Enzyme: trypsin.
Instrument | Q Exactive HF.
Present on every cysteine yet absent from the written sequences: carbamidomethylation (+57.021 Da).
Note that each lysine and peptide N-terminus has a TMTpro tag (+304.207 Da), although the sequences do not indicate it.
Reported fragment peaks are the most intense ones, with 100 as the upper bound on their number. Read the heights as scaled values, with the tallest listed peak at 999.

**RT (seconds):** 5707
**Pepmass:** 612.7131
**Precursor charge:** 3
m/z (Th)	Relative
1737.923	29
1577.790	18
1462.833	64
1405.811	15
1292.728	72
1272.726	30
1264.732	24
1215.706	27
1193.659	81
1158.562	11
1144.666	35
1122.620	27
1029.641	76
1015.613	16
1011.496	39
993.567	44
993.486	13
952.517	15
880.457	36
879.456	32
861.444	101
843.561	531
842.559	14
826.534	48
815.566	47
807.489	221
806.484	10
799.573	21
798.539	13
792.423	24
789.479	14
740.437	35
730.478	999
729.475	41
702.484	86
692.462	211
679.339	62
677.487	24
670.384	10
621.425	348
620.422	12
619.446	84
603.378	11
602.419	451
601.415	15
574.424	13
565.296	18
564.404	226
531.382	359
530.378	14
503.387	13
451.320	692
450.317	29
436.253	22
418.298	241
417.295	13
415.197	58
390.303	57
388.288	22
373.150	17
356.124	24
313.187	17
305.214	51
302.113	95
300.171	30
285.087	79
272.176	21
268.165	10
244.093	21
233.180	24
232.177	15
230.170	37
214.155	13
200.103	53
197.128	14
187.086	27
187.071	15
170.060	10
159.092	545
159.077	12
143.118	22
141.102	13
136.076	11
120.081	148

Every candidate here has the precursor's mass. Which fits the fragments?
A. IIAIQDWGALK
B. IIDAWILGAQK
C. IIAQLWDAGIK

C; IIAQLWDAGIK. Match counts for b and y ions: 10 for A, 3 for B and 15 for C.

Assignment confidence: 99%
Annotated peaks: 730.478 b4 | 451.320 y1 | 159.092 W immonium | 843.561 b5 | 602.419 b3 | 531.382 b2 | 621.425 y3 | 418.298 b1 | 564.404 y2 | 807.489 y5 | 692.462 y4 | 302.113 int WD | 702.484 a4 | 1029.641 b6 | 415.197 int LWD | 390.303 a1 | 200.103 int AQ | 305.214 cleaved tag | 826.534 b5-NH3 | 815.566 a5 | 993.567 y6 | 1144.666 b7 | 300.171 int LW | 1272.726 b9 | 1215.706 b8 | 272.176 int LW-CO | 244.093 int DAG | 373.150 int WDA | 313.187 int IAQ | 187.071 int DA | 789.479 y5-H2O | 574.424 a3 | 503.387 a2 | 159.077 int DA-CO